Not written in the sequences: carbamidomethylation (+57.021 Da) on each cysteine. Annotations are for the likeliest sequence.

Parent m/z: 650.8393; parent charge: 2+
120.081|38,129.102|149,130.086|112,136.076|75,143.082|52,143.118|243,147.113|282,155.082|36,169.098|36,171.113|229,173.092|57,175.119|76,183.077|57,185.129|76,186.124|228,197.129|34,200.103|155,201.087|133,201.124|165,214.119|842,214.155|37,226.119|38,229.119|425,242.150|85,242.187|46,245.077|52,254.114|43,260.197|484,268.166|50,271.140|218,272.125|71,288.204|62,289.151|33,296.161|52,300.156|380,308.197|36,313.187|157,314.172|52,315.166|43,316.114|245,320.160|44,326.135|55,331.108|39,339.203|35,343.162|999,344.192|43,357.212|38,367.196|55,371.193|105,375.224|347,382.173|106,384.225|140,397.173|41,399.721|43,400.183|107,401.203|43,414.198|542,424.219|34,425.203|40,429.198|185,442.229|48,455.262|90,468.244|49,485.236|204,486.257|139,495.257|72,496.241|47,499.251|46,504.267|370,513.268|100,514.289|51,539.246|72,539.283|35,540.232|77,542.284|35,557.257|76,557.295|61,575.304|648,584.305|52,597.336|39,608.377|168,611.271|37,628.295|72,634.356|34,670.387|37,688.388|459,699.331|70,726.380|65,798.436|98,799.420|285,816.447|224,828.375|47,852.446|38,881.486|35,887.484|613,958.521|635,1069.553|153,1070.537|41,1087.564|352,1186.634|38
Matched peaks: y1 +K 147.113, y2 +L 260.197, y3 +D 375.224, y4 +E 504.267, y5 +A 575.304, y6 +L 688.388, y7 +Q 816.447, y8 +A 887.484, y9 +A 958.521, y10 +E 1087.564, y11 +V 1186.634, b2 +[Carbamyl]-AV 214.119, b3 +E 343.162, b4 +A 414.198, b5 +A 485.236, b7 +QL 726.380, y1-H2O 129.102, y1-NH3 130.086, y2-H2O 242.187, y3-H2O 357.212, y4-H2O 486.257, y5-H2O 557.295, y7-H2O 798.436, y7-NH3 799.420, y7-H2O(2+) 399.721, y10-H2O 1069.553, y10-NH3 1070.537, a2 186.124, a3 315.166, int AA 143.082, int EA-CO 173.092, int EA-H2O 183.077, int LA 185.129, int AQ 200.103, int EA 201.087, int VE-CO 201.124, int QL-CO 214.155, int VE 229.119, int QL 242.150, int ED 245.077, int EAA-H2O 254.114, int AAQ 271.140, int EAA 272.125, int LAE-H2O 296.161, int VEA 300.156, int AQL 313.187, int LAE 314.172, int AED 316.114, int VEAA 371.193, int AAQL 384.225, int EAAQ 400.183, int LAED 429.198, int QLAE 442.229
Matches:
1. [Carbamyl]-AVEAAQLAEDLK 99%
Modified residues: carbamylation on the N-terminus | From protein: E3 ubiquitin-protein ligase BRE1B (RNF40, O75150) | Residues: 863-874 | Taxon: Homo sapiens | Observed mass: 1299.664 Da | Order not fixed by the main ion series: none

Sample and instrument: The sample under study is from Homo sapiens. Sample conditions: clinical group: histologically normal; time: adult; material: monocytes; extract: basic reversed-phase peptide fractionation; method: basic reversed-phase fractionation, LTQ Orbitrap Elite; fraction: 24. The digesting enzyme was trypsin. Fragmentation was done with HCD.